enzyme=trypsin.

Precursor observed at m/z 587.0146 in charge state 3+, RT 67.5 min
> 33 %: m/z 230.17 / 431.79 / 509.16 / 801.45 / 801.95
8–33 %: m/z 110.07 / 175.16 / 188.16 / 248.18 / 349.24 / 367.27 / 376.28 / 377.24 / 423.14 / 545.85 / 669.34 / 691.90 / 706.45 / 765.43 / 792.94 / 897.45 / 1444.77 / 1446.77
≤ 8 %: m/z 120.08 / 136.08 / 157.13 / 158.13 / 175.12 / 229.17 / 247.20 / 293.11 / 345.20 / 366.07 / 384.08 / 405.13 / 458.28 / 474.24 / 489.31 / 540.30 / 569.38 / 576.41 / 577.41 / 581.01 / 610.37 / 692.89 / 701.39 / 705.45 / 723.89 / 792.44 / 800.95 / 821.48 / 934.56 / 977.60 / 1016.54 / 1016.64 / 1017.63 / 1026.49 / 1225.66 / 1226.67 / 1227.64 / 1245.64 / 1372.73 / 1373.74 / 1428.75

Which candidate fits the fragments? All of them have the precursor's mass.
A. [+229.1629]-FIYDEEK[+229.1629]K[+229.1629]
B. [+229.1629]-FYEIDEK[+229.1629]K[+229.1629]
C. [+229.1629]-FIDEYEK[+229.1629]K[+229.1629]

B

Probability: 0.99
Peak annotations:
376.28,y(1)
367.27,y(2) 2+
431.79,y(3) 2+
977.60,y(4)
489.31,y(4) 2+
545.85,y(5) 2+
610.37,y(6) 2+
691.90,y(7) 2+
377.24,b(1)
540.30,b(2)
669.34,b(3)
897.45,b(5)
1026.49,b(6)
349.24,a(1)
581.01,parent-H2O 3+
120.08,immonium F
136.08,immonium Y
230.17,whole tag